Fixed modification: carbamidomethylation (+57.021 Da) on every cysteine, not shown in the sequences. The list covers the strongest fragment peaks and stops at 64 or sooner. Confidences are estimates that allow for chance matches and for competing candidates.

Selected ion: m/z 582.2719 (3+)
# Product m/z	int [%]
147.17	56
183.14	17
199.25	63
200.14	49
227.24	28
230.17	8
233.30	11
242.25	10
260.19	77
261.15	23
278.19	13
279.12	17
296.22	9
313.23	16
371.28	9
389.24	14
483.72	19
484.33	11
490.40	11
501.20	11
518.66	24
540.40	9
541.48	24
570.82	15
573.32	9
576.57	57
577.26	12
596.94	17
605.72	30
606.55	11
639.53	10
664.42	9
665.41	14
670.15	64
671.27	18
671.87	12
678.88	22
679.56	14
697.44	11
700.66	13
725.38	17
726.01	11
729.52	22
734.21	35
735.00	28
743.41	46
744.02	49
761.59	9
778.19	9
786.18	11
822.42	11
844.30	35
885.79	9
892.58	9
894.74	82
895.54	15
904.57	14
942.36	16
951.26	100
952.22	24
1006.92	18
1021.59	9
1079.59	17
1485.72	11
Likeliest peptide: [+27.9949]-YSQKEDRYEEEIK, probability 0.80; or YS[+27.9949]QKEDRYEEEIK, probability 0.10
Protein match: Tropomyosin alpha-1 chain (TPM1, P09493) | Measured neutral mass: 1743.794 Da
What each peak is for the first candidate:
y1	147.17
y2-H2O	242.25
y2	260.19
b2	279.12
y3-H2O	371.28
y3	389.24
y7^2 or y11-H2O^3	483.72
parent-H2O^3	576.57
y9-H2O^2	596.94
y9^2	605.72
b5	664.42
y10^2	670.15
b10^2	678.88
y11^2	734.21
b11^2	743.41
b11	1485.72

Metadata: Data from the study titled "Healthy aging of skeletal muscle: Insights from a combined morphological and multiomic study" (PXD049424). Sample origin: Homo sapiens. Experimental condition: material: skeletal muscle biopsy; clinical group: healthy (no neuromuscular disorder); extract: whole tissue protein lysate, tryptic digest. Peptides were generated by digestion with trypsin. Instrument = Orbitrap Fusion Lumos; fragmentation = HCD. Fragment m/z values are accurate only to about 0.5.